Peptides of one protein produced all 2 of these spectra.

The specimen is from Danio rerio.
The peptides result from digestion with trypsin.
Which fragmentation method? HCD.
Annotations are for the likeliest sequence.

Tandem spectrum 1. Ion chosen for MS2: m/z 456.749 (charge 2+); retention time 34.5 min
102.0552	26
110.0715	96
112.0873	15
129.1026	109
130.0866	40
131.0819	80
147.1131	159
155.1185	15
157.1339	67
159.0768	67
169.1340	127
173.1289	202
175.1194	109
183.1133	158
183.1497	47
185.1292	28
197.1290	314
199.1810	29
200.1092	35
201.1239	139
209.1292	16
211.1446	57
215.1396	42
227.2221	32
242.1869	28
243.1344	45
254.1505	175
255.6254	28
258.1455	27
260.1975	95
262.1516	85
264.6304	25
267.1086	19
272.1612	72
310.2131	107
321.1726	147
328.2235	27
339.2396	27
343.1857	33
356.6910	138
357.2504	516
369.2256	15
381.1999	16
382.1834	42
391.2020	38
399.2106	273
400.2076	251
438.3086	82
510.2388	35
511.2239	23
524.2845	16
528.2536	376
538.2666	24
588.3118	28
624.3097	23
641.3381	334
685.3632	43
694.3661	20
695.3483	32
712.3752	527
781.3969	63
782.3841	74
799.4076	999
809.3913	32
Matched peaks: 175.1194 y1 +R, 262.1516 y2 +S, 399.2106 y3 +H, 528.2536 y4 +E, 264.6304 y4 2+, 641.3381 y5 +L, 321.1726 y5 2+, 712.3752 y6 +A, 356.6910 y6 2+, 799.4076 y7 +S, 400.2076 y7 2+, 201.1239 b2 +IS, 272.1612 b3 +A, 381.1999 y3-H2O, 382.1834 y3-NH3, 510.2388 y4-H2O, 511.2239 y4-NH3, 255.6254 y4-H2O 2+, 624.3097 y5-NH3, 694.3661 y6-H2O, 695.3483 y6-NH3, 781.3969 y7-H2O, 782.3841 y7-NH3, 391.2020 y7-H2O 2+, 183.1133 b2-H2O, 254.1505 b3-H2O, 173.1289 a2, 131.0819 int. SA-CO, 157.1339 int. AL-CO, 159.0768 int. SA, 185.1292 int. AL, 215.1396 int. LE-CO, 243.1344 int. LE, 267.1086 int. EH, 102.0552 imm(E), 110.0715 imm(H), 112.0873 imm(R-NH3)
Leading candidate: ISALEHSR, probability 0.99

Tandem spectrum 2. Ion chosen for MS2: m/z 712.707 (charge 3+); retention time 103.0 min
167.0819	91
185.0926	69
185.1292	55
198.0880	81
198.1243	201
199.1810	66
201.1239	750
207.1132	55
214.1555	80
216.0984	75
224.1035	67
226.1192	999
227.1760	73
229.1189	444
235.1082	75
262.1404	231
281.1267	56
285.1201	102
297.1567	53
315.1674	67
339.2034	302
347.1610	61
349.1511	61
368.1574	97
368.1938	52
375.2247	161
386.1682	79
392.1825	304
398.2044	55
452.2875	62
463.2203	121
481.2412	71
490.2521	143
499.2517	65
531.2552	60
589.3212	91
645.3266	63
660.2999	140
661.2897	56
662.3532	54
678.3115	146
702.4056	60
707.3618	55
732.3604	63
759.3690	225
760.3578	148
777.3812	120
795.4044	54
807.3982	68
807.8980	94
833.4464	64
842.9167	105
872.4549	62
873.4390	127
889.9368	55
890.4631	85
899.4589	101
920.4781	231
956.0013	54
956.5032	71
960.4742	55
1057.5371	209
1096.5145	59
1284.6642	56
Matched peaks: 262.1404 y2 +DK, 375.2247 y3 +L, 490.2521 y4 +D, 589.3212 y5 +V, 702.4056 y6 +I, 833.4464 y7 +M, 920.4781 y8 +S, 1057.5371 y9 +H, 1284.6642 y11 +NL, 707.3618 y12 2+ +E, 807.3982 y14 2+ +AE, 842.9167 y15 2+ +A, 899.4589 y16 2+ +L, 956.0013 y17 2+ +I, 226.1192 b2 +PQ, 339.2034 b3 +I, 452.2875 b4 +L, 198.1243 a2, 185.1292 int. LA, 199.1810 int. IL-CO, 201.1239 int. DL-CO, 227.1760 int. IL, 229.1189 int. DL, 807.8980 y14 2+ iso1, 956.5032 y17 2+ iso1
Leading candidate: PQILAAEENLHSMIVDLDK, probability 0.99

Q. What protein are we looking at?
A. MICOS complex subunit MIC60 (immt, Q6PFS4).

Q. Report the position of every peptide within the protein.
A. PQILAAEENLHSMIVDLDK (328-346), ISALEHSR (451-458).

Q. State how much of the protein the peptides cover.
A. 27 out of 757 residues (4%).